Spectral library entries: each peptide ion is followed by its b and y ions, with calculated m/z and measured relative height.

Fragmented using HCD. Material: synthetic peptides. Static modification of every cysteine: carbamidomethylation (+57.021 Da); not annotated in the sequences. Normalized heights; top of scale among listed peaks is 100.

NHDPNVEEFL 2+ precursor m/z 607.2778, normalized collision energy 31
132.102 <27> [y1]
252.109 <22> [b2]
279.170 <60> [y2]
289.620 <3> [b5^2]
339.154 <11> [b6^2]
367.136 <52> [b3]
403.675 <8> [b7^2]
468.196 <3> [b8^2]
578.232 <38> [b5]
677.300 <57> [b6]
806.343 <50> [b7]
935.385 <100> [b8]
1082.454 <8> [b9]

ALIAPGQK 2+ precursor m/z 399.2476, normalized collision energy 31
147.113 <30> [y1]
185.128 <38> [b2]
215.126 <5> [y4^2]
250.645 <2> [y5^2]
275.171 <4> [y2]
298.213 <8> [b3]
307.187 <2> [y6^2]
332.193 <7> [y3]
429.246 <100> [y4]
500.283 <45> [y5]
613.367 <44> [y6]

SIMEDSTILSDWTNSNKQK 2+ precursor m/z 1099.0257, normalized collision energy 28
147.113 <2> [y1]
201.123 <19> [b2]
275.171 <8> [y2]
332.164 <11> [b3]
403.266 <10> [y3]
461.206 <5> [b4]
517.309 <11> [y4]
576.233 <21> [b5]
604.341 <14> [y5]
663.265 <10> [b6]
717.373 <3> [y12^2]
718.384 <17> [y6]
764.313 <10> [b7]
767.897 <12> [y13^2]
811.413 <43> [y14^2]
819.432 <29> [y7]
868.926 <22> [y15^2]
877.397 <17> [b8]
933.447 <25> [y16^2]
990.481 <17> [b9]
998.968 <75> [y17^2]
1005.511 <58> [y8]
1055.510 <4> [y18^2]
1077.513 <10> [b10]
1120.538 <33> [y9]
1192.540 <9> [b11]
1207.570 <100> [y10]
1320.654 <96> [y11]
1433.738 <22> [y12]
1534.786 <10> [y13]
1621.818 <5> [y14]
1736.845 <3> [y15]